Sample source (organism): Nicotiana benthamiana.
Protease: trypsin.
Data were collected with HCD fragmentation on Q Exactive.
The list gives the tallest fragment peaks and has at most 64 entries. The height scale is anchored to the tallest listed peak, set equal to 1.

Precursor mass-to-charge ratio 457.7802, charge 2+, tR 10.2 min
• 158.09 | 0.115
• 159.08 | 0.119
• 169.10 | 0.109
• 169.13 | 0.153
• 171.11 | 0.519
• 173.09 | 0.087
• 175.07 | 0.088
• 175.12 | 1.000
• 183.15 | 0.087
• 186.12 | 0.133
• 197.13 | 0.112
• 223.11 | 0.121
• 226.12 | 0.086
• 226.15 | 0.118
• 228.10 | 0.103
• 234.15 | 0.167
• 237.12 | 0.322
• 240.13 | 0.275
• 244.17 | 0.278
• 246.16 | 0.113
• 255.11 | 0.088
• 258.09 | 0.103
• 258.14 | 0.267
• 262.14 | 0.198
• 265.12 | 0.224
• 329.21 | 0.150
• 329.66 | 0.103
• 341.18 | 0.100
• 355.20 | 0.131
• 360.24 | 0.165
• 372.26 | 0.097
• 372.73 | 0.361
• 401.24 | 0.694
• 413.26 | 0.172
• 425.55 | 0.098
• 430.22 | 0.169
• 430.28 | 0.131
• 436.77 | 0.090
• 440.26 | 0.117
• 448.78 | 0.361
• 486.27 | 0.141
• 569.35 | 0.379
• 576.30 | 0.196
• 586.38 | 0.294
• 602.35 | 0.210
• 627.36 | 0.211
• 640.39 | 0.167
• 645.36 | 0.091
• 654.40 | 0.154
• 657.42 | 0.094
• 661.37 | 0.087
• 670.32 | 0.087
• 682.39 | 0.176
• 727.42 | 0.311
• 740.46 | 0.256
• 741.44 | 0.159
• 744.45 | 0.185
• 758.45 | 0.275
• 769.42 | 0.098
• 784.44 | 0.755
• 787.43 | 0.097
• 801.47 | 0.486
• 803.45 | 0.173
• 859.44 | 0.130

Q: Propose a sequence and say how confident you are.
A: IGSAGVVRR - 99%

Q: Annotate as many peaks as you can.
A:
m/z 158.09: y1-NH3
m/z 159.08: internal SA
m/z 171.11: b2
m/z 175.12: y1
m/z 240.13: b3-H2O
m/z 258.14: b3
m/z 329.21: y6²⁺
m/z 372.73: y7²⁺
m/z 401.24: y8²⁺
m/z 413.26: y3-NH3
m/z 448.78: prec-H2O²⁺
m/z 569.35: y5-NH3
m/z 586.38: y5
m/z 640.39: y6-NH3
m/z 657.42: y6
m/z 727.42: y7-NH3
m/z 744.45: y7
m/z 784.44: y8-NH3
m/z 801.47: y8

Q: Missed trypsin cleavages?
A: 1 in total, after R8.